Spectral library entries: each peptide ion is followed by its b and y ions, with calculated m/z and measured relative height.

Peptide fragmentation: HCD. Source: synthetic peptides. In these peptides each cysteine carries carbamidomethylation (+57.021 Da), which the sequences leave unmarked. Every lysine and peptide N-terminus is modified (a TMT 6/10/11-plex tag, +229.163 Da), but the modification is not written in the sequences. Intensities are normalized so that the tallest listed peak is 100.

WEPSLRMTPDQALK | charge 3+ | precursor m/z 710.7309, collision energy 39
376.2757 100 y1
416.2495 39 b1
489.3598 37 y2
499.7847 20 b6^2
545.2921 76 b2
560.3969 30 y3
615.8287 3 b8^2
642.3448 7 b3
688.4555 59 y4
721.8686 69 b10^2
729.3769 22 b4
785.8979 12 b11^2
793.4503 58 y12^2
803.4824 11 y5
821.4164 8 b12^2
842.4610 8 b5
857.9716 11 y13^2
877.9585 9 b13^2
900.5352 30 y6
1001.5829 8 y7
1132.6234 8 y8

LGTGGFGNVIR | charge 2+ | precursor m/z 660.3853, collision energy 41
175.1190 100 y1
279.6715 2 y5^2
288.2030 13 y2
343.2543 31 b1
381.7165 2 y7^2
387.2714 7 y3
400.2757 19 b2
501.3234 17 b3
558.3448 18 b4
615.3663 60 b5
705.4042 4 y6
762.4348 25 b6
819.4562 52 b7
920.4948 7 y9
933.4991 72 b8
977.5163 34 y10
1032.5675 8 b9

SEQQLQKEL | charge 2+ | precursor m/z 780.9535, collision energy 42
317.2022 55 b1
446.2448 82 b2
574.3034 66 b3
618.4024 44 y3
650.8849 18 b7^2
702.3620 100 b4
715.4062 13 b8^2
746.4610 37 y4
815.4460 47 b5
859.5450 22 y5
943.5046 35 b6
987.6036 9 y6
1115.6622 9 y7
1244.7048 6 y8